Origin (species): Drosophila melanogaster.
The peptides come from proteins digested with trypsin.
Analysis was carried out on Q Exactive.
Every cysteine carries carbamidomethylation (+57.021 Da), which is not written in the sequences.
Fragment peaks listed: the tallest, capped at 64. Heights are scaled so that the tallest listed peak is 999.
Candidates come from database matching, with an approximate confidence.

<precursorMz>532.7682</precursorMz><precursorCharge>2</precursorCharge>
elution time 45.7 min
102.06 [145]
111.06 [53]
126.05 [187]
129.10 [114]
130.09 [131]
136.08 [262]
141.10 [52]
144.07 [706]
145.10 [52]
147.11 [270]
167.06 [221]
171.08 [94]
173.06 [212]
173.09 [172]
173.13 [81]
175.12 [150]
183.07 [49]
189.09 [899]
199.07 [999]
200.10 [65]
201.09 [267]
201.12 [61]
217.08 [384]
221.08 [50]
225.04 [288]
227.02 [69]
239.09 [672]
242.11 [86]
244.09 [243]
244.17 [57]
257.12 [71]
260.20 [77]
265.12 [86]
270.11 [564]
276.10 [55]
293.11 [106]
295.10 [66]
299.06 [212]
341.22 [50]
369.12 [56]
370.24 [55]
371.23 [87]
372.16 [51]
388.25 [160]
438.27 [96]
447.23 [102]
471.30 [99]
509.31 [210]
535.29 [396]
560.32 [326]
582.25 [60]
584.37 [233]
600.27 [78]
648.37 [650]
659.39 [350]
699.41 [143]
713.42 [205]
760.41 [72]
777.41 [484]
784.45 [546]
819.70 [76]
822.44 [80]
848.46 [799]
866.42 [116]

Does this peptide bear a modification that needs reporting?
Yes, namely oxidation on M6.

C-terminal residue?
K (lysine).

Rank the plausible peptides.
DTAELM(ox)QLK
ID confidence: 0.99
Other possibilities: -

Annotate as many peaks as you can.
102.06 → imm E
129.10 → y1-18
130.09 → y1-17
145.10 → internal TA-28
147.11 → y1
173.09 → internal TA
183.07 → internal AE-18
189.09 → a2
199.07 → b2-18
201.09 → internal AE
217.08 → b2
260.20 → y2
270.11 → b3-18
276.10 → internal M(ox)Q
370.24 → y3-18
371.23 → y3-17
388.25 → y3
471.30 → y4-64
535.29 → y4
584.37 → y5-64
648.37 → y5
713.42 → y6-64
777.41 → y6
784.45 → y7-64
848.46 → y7